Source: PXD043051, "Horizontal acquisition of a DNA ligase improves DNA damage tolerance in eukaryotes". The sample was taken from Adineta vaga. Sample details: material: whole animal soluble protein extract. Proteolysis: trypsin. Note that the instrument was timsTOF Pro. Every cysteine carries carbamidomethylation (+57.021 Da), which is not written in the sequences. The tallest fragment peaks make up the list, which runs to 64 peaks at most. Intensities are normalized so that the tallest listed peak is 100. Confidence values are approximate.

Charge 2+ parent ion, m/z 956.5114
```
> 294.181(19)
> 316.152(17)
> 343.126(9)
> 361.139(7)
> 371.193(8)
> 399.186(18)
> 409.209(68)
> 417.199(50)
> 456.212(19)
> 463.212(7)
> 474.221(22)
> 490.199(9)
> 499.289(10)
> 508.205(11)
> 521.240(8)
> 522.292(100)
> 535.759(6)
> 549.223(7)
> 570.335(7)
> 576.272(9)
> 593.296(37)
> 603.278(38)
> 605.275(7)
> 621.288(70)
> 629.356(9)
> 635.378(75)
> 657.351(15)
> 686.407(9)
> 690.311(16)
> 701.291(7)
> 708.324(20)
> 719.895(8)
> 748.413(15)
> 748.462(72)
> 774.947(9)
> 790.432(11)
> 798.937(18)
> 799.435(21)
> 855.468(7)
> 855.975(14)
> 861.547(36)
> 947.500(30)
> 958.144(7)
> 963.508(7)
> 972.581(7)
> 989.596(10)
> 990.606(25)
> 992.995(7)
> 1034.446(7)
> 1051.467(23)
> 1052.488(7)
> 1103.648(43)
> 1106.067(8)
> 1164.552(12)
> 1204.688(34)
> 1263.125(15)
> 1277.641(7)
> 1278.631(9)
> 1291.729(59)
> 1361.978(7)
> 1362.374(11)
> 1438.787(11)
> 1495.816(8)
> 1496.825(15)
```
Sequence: not identified